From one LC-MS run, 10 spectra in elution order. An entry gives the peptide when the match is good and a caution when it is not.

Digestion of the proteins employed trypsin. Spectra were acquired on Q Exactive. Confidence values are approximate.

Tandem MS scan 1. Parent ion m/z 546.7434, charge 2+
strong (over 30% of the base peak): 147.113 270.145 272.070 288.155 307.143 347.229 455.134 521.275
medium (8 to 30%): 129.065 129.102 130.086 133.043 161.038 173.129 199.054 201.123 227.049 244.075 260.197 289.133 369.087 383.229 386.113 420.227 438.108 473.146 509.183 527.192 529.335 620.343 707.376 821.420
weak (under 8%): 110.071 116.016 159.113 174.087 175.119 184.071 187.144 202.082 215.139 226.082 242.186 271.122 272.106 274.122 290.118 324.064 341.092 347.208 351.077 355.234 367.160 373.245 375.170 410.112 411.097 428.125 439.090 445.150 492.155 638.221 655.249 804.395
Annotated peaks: 147.113 (y1 +K), 307.143 (y2 +C[Carbamidomethyl]), 420.227 (y3 +I), 521.275 (y4 +T), 620.343 (y5 +V), 707.376 (y6 +S), 821.420 (y7 +N), 272.070 (b2 +C[Carbamidomethyl]Q[Ammonia-loss]), 386.113 (b3 +N), 473.146 (b4 +S), 129.102 (y1-H2O), 130.086 (y1-NH3), 289.133 (y2-H2O), 290.118 (y2-NH3), 804.395 (y7-NH3), 369.087 (b3-NH3), 455.134 (b4-H2O), 655.249 (b6-H2O), 133.043 (a1), 244.075 (a2), 445.150 (a4), 173.129 (internal-VT-CO), 174.087 (internal-NS-CO), 184.071 (internal-NS-H2O), 187.144 (internal-TI-CO), 201.123 (internal-VT), 202.082 (internal-NS), 215.139 (internal-TI), 226.082 (internal-Q[Ammonia-loss]N), 270.145 (internal-SVT-H2O), 274.122 (internal-IC[Carbamidomethyl]), 288.155 (internal-SVT), 375.170 (internal-TIC[Carbamidomethyl])
Likeliest peptide: C[Carbamidomethyl]Q[Ammonia-loss]NSVTIC[Carbamidomethyl]K, 75%
Observed mass: 1091.472 Da

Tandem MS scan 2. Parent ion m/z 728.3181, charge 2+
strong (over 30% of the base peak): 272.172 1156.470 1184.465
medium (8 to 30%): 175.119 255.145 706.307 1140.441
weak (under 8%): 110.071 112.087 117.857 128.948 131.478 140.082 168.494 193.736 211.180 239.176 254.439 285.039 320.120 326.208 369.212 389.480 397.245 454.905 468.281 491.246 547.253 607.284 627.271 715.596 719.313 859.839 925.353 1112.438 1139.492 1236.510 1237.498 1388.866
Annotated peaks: no ion series assigned
Likeliest peptide: no peptide assigned
Observed mass: 1454.622 Da

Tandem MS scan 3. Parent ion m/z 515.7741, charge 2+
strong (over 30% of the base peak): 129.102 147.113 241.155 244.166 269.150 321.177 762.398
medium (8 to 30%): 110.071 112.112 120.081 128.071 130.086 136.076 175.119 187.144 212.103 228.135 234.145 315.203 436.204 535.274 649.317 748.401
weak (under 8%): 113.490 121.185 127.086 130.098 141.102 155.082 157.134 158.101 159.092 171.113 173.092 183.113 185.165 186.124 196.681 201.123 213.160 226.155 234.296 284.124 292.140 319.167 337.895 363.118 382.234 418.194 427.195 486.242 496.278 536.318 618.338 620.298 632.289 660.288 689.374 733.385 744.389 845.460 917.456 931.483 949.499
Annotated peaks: 147.113 (y1 +K), 234.145 (y2 +S), 321.177 (y3 +S), 436.204 (y4 +D), 535.274 (y5 +V), 649.317 (y6 +N), 762.398 (y7 +L), 269.150 (b2 +[Delta:H(2)C(2)]-LE), 382.234 (b3 +L), 496.278 (b4 +N), 129.102 (y1-H2O), 130.086 (y1-NH3), 418.194 (y4-H2O), 632.289 (y6-NH3), 744.389 (y7-H2O), 112.112 (a1), 241.155 (a2), 228.135 (internal-LN)
Likeliest peptide: [Delta:H(2)C(2)]-LELNVDSSK, 70%
Observed mass: 1029.534 Da

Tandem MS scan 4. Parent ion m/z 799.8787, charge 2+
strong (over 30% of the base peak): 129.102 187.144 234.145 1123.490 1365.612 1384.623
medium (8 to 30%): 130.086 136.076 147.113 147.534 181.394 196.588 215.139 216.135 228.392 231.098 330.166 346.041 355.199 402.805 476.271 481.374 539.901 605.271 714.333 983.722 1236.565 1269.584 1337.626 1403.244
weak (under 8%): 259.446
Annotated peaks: 147.113 (y1 +K), 234.145 (y2 +S), 476.271 (y4 +LE), 714.333 (y6 +TD[Cation:Na]), 1269.584 (y11), 1384.623 (y12 +D), 215.139 (b2 +TL), 330.166 (b3 +D), 1123.490 (b10), 1236.565 (b11 +L), 1365.612 (b12 +E), 129.102 (y1-H2O), 130.086 (y1-NH3), 216.135 (y2-H2O), 187.144 (a2), 1337.626 (a12)
Likeliest peptide: TLDANQEITDLESK with a sodium ion in place of a proton (+21.982 Da) (unlocalised), 90%
Observed mass: 1597.743 Da

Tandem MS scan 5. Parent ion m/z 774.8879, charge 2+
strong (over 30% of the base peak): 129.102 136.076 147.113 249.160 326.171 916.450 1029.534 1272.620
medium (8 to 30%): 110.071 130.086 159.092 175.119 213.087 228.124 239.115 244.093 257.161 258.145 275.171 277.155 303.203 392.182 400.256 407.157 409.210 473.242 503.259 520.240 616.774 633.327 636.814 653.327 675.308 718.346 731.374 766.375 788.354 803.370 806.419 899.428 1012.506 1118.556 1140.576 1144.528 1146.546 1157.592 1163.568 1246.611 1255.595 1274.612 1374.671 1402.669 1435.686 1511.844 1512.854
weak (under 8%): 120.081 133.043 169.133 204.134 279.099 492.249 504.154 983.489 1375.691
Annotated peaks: no ion series assigned
Likeliest peptide: unassigned
Observed mass: 1547.761 Da

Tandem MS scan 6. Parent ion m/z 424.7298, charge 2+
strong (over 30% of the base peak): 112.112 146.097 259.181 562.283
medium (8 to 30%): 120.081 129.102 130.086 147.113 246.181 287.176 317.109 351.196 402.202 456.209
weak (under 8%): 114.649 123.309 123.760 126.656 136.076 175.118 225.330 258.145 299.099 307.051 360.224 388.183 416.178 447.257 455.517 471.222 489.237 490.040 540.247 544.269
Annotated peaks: 147.113 (y1 +K), 246.181 (y2 +V), 360.224 (y3 +N), 447.257 (y4 +S), 562.283 (y5 +D), 287.176 (b2 +[Delta:H(2)C(2)]-FL), 402.202 (b3 +D), 489.237 (b4 +S), 129.102 (y1-H2O), 130.086 (y1-NH3), 544.269 (y5-H2O), 471.222 (b4-H2O), 146.097 (a1), 259.181 (a2), 299.099 (internal-DSN-H2O), 317.109 (internal-DSN), 416.178 (internal-DSNV), 120.081 (immonium F)
Likeliest peptide: [Delta:H(2)C(2)]-FLDSNVK, 80%
Observed mass: 847.445 Da

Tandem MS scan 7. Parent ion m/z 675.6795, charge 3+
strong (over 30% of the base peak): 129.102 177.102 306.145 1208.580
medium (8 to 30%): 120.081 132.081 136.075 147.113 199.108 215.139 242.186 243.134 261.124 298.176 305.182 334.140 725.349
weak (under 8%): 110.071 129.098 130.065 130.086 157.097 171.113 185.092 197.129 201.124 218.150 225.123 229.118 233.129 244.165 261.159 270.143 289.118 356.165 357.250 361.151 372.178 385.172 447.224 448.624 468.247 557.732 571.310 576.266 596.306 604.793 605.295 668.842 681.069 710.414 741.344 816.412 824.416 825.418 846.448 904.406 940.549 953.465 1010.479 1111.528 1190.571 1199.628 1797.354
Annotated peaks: 147.113 (y1 +K), 218.150 (y2 +A), 305.182 (y3 +S), 468.247 (y4 +Y), 596.306 (y5 +Q), 725.349 (y6 +E), 824.416 (y7 +V), 953.465 (y8 +E), 1010.479 (y9 +G), 1111.528 (y10 +T), 1208.580 (y11 +P), 604.793 (y11++), 668.842 (y12++ +K), 846.448 (y15++ +LEL), 334.140 (b2 +[Carbamidomethyl]-FE), 447.224 (b3 +L), 576.266 (b4 +E), 129.102 (y1-H2O), 130.086 (y1-NH3), 201.124 (y2-NH3), 1190.571 (y11-H2O), 177.102 (a1), 306.145 (a2), 171.113 (internal-PT-CO), 199.108 (internal-PT), 215.139 (internal-EL-CO), 225.123 (internal-EL-H2O), 229.118 (internal-EV), 242.186 (internal-LK), 243.134 (internal-EL), 372.178 (internal-ELE), 385.172 (internal-PTGE), 120.081 (immonium F), 136.075 (immonium Y), 605.295 (y11++ iso1), 825.418 (y7 iso1)
Likeliest peptide: [Carbamidomethyl]-FELELKPTGEVEQYSAK, 65%; FE[Carbamidomethyl]LELKPTGEVEQYSAK, 10%
The doubt is over which residue is modified.
Observed mass: 2024.017 Da

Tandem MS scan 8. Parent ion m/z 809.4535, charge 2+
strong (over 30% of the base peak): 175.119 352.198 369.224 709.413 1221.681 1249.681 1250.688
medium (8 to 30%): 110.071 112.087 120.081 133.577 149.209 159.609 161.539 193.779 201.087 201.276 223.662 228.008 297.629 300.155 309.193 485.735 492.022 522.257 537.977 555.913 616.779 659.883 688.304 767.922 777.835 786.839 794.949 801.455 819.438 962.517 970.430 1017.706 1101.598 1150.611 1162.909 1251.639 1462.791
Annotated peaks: no ion series assigned
Likeliest peptide: no peptide assigned
Observed mass: 1616.892 Da

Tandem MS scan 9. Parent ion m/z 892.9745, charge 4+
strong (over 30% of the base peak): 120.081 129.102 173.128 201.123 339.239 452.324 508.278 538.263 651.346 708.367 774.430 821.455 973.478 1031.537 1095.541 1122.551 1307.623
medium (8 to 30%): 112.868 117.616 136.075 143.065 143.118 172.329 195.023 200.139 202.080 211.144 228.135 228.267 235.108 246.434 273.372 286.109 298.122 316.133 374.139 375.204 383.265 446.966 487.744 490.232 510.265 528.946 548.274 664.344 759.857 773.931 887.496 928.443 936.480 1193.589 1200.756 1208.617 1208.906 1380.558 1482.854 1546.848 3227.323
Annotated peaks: 508.278 (y4), 1095.541 (y9), 548.274 (y9++), 1208.617 (y10 +I), 1546.848 (y13 +PLK), 773.931 (y13++), 887.496 (y15++ +NI), 201.123 (b2 +SI), 538.263 (b5 +EAH), 651.346 (b6 +I), 708.367 (b7 +G), 821.455 (b8 +I), 936.480 (b9 +N[Deamidated]), 1122.551 (b11 +GE), 1193.589 (b12 +A), 1307.623 (b13 +N), 129.102 (y1-H2O), 1031.537 (y9-CH4SO), 1482.854 (y13-CH4SO), 759.857 (b15-NH3++), 173.128 (a2), 510.265 (a5), 200.139 (internal-NL-CO), 211.144 (internal-IP), 228.135 (internal-NL), 339.239 (internal-PLK), 374.139 (internal-PEM[Oxidation]), 375.204 (internal-FLN), 452.324 (internal-IPLK), 490.232 (internal-NLDF), 120.081 (immonium F), 136.075 (immonium Y), 774.430 (y13++ iso1)
Likeliest peptide: SIEAHIGIN[Deamidated]GEANLDFLNIPLKIPEM[Oxidation]TLPYTK, 85%
Calculated monoisotopic mass: 3567.8535 Da; Observed mass: 3567.869 Da; Order not shown by the fragments: S1-I2, E3-H5, G10-E11, L14-L17, N18-I19, P20-K22, P24-L28, P29-K32

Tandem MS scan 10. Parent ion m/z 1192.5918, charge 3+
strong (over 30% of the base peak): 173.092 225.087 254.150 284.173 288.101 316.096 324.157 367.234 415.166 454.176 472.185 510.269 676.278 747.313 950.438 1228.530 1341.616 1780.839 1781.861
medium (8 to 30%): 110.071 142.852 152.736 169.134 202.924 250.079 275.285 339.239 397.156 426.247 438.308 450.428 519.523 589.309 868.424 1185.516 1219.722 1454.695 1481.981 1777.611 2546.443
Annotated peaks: 284.173 (y2 +HK), 510.269 (y4 +PE), 950.438 (y7 +YYN), 1228.530 (y9 +YD), 1341.616 (y10 +L), 1454.695 (y11 +I), 1780.839 (y15), 316.096 (b2 +[Delta:H(2)C(2)]-EC[Carbamidomethyl]), 415.166 (b3 +V), 472.185 (b4 +G), 676.278 (b6 +FG), 747.313 (b7 +A), 397.156 (b3-H2O), 454.176 (b4-H2O), 1185.516 (b11-NH3), 288.101 (a2), 254.150 (internal-PVG), 367.234 (internal-PVGL), 110.071 (immonium H)
Likeliest peptide: [Delta:H(2)C(2)]-EC[Carbamidomethyl]VGFGAVQEVPVGLVQPASAILYDYYNPEHK, 40%
Observed mass: 3574.754 Da